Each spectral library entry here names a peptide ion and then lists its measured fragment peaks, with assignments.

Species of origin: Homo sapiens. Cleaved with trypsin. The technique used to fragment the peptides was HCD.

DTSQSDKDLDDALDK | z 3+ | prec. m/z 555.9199
moz 120.08 abundance 0.07
moz 126.05 abundance 0.09
moz 129.07 abundance 0.07
moz 129.10 abundance 0.50 assignment y1-H2O
moz 130.09 abundance 0.20 assignment y1-NH3
moz 136.08 abundance 0.11
moz 144.07 abundance 0.59
moz 147.11 abundance 0.47 assignment y1
moz 171.08 abundance 0.17
moz 173.09 abundance 0.06
moz 175.12 abundance 0.12
moz 178.19 abundance 0.30
moz 181.06 abundance 0.10
moz 185.16 abundance 0.52
moz 187.14 abundance 0.05
moz 189.09 abundance 0.93 assignment a2
moz 198.09 abundance 0.06 assignment SQ-H2O internal
moz 199.07 abundance 0.34 assignment b2-H2O
moz 199.18 abundance 0.09
moz 201.12 abundance 0.08
moz 211.11 abundance 0.06
moz 213.16 abundance 0.54
moz 216.10 abundance 0.30 assignment SQ internal
moz 217.08 abundance 0.41 assignment b2
moz 226.12 abundance 0.13
moz 228.13 abundance 0.16
moz 244.13 abundance 0.12 assignment y2-H2O
moz 244.17 abundance 0.07
moz 257.16 abundance 0.05
moz 258.11 abundance 0.06
moz 258.15 abundance 0.08
moz 262.14 abundance 0.54 assignment y2
moz 268.09 abundance 0.08
moz 272.17 abundance 0.08
moz 275.17 abundance 0.07
moz 286.10 abundance 0.14 assignment b3-H2O
moz 302.10 abundance 0.07 assignment DDA internal
moz 331.16 abundance 0.06 assignment SDK internal
moz 365.19 abundance 0.09
moz 375.22 abundance 0.20 assignment y3
moz 386.21 abundance 0.06
moz 393.20 abundance 0.05
moz 415.18 abundance 0.08 assignment LDDA internal
moz 440.77 abundance 0.09
moz 441.28 abundance 0.26
moz 441.78 abundance 0.38
moz 446.26 abundance 0.34 assignment y4
moz 449.74 abundance 0.21
moz 470.23 abundance 0.14
moz 477.89 abundance 0.07
moz 496.31 abundance 0.05
moz 496.65 abundance 0.05
moz 496.80 abundance 0.14
moz 497.30 abundance 0.22
moz 505.57 abundance 0.08
moz 514.27 abundance 0.14
moz 516.76 abundance 0.18 assignment y9 2+
moz 530.21 abundance 0.07
moz 537.82 abundance 0.10
moz 538.24 abundance 0.08
moz 542.27 abundance 0.06
moz 544.25 abundance 0.05
moz 559.27 abundance 0.05
moz 561.29 abundance 0.37 assignment y5
moz 574.27 abundance 0.09 assignment y10 2+
moz 608.79 abundance 0.06 assignment y11-H2O 2+
moz 613.36 abundance 0.07
moz 617.79 abundance 0.51 assignment y11 2+
moz 630.40 abundance 0.07
moz 631.41 abundance 0.08
moz 661.28 abundance 0.08
moz 664.31 abundance 0.07
moz 670.36 abundance 0.21
moz 672.82 abundance 0.15 assignment y12-H2O 2+
moz 673.31 abundance 0.43 assignment y12-NH3 2+
moz 676.31 abundance 0.45 assignment y6
moz 681.82 abundance 0.16 assignment y12 2+
moz 694.32 abundance 0.05
moz 698.82 abundance 0.12
moz 699.31 abundance 0.13
moz 716.33 abundance 0.13 assignment y13-H2O 2+
moz 721.42 abundance 0.08
moz 725.34 abundance 1.00 assignment y13 2+
moz 743.48 abundance 0.07
moz 744.49 abundance 0.14
moz 767.37 abundance 0.06
moz 780.86 abundance 0.06
moz 785.39 abundance 0.80
moz 789.40 abundance 0.21 assignment y7
moz 877.35 abundance 0.20 assignment b8
moz 880.55 abundance 0.07
moz 881.54 abundance 0.18
moz 882.55 abundance 0.38
moz 883.54 abundance 0.06
moz 898.47 abundance 0.68
moz 904.42 abundance 0.31 assignment y8
moz 1011.56 abundance 0.06
moz 1032.52 abundance 0.08 assignment y9
moz 1147.55 abundance 0.08 assignment y10
moz 1234.58 abundance 0.14 assignment y11
Certainty: 0.99